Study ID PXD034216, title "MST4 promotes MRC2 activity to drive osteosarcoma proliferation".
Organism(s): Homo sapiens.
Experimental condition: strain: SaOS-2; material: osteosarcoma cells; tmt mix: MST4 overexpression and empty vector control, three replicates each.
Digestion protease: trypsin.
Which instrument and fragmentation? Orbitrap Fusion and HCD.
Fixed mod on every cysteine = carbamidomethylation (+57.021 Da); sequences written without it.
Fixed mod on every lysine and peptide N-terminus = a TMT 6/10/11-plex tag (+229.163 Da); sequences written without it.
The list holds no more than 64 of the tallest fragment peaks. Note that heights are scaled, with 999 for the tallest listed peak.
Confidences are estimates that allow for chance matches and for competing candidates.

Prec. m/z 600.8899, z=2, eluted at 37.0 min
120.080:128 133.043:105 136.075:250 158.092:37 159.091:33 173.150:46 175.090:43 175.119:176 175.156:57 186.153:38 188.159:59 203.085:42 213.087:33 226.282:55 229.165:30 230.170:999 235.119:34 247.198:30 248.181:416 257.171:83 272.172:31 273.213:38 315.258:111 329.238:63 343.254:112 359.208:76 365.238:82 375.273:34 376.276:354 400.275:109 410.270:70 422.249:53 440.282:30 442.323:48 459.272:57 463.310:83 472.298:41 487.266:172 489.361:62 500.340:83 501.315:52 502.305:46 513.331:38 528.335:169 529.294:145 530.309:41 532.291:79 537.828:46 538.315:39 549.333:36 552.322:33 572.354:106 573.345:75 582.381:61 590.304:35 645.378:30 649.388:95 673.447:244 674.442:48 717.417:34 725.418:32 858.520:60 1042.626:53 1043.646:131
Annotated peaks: 376.276 -> y1 | 463.310 -> y2 | 673.447 -> y4 | 858.520 -> y6 | 343.254 -> b1 | 400.275 -> b2 | 528.335 -> b3 | 315.258 -> a1 | 500.340 -> a3 | 230.170 -> tag ion
Peptide candidates: {"LGQPLSK": 0.95}
PTMs: only the fixed ones | Formula: C49[13C]8H99N11[15N]2O14 | Theoretical neutral mass: 1199.7644 Da | Protein match: Pleckstrin homology domain-containing family M member 2 (PLEKHM2, Q8IWE5) | Organism: Homo sapiens